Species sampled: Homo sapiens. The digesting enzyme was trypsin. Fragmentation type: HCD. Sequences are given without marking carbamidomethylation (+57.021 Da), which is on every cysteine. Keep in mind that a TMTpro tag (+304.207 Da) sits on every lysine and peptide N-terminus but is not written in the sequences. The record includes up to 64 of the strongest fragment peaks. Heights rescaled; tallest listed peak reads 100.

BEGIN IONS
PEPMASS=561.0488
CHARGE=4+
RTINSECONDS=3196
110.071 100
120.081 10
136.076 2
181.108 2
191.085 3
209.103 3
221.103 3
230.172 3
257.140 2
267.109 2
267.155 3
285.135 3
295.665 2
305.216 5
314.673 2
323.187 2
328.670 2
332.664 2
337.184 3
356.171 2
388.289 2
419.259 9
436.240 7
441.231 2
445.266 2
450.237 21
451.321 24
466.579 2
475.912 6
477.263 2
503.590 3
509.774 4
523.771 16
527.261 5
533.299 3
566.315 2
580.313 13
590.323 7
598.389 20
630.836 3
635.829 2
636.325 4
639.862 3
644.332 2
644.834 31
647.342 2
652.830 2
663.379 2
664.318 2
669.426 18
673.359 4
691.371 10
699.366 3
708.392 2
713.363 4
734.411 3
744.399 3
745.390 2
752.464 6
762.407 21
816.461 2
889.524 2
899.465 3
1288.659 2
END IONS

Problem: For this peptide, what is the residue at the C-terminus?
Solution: K, lysine.

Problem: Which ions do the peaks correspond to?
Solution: 110.071 immonium H; 644.834 b9^2; 451.321 y1; 762.407 b5; 450.237 b6^2; 598.389 y2; 669.426 y3; 523.771 b7^2; 580.313 b8^2; 691.371 b4; 120.081 immonium F; 419.259 b1; 590.323 b3; 752.464 y4-CH4SO; 475.912 b10^3; 527.261 int. HFLE; 305.216 intact tag; 713.363 b10^2; 673.359 b4-H2O; 636.325 b9-NH3^2; 744.399 b5-H2O; 533.299 b2; 899.465 b6; 734.411 a5; 285.135 int. HF; 209.103 int. AH; 267.109 int. EH; 356.171 int. AHF; 663.379 a4; 445.266 y5-CH4SO^2; 816.461 y4; 257.140 int. HF-CO; 181.108 int. AH-CO; 441.231 b6-H2O^2; 635.829 b9-H2O^2; 1288.659 b9; 889.524 y5-CH4SO; 477.263 y5^2

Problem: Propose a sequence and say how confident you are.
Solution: NNGTAHFLEHM[Oxidation]AFK [almost certain, 99%]

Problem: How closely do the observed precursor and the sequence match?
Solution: The mass error is +0.2 ppm, as the calculated m/z is 561.0487.

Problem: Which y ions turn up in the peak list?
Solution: y1, y2, y3, y4 and y5.

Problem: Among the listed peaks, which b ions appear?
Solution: b1, b2, b3, b4, b5, b6, b7, b8, b9 and b10.